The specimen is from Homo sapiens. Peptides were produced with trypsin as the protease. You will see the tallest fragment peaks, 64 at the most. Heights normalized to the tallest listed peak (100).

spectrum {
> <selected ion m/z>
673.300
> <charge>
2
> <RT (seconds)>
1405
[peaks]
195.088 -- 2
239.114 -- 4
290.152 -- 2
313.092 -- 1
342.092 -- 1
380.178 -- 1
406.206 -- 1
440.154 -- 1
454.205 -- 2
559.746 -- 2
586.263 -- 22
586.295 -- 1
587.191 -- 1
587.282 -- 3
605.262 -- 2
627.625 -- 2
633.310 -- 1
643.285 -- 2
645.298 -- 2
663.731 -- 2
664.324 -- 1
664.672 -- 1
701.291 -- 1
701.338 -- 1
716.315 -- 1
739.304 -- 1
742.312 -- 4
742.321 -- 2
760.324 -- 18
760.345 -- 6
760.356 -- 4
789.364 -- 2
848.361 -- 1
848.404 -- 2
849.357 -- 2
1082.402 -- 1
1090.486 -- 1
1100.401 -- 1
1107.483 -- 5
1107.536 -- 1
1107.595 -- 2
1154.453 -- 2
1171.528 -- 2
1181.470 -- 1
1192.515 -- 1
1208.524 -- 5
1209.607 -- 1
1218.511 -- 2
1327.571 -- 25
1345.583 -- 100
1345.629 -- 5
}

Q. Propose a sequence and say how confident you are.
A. HTASTFDPY[+79.9663]VK - 99%

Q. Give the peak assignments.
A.
586.263,y(4)+
701.291,y(5)+
848.361,y(6)+
1107.483,y(9)+
1208.524,y(10)+
239.114,b(2)+
645.298,b(6)+
760.324,b(7)+
1100.401,b(9)+
742.312,b(7)-H2O+
1082.402,b(9)-H2O+
1181.470,b(10)-H2O+
1345.583,p+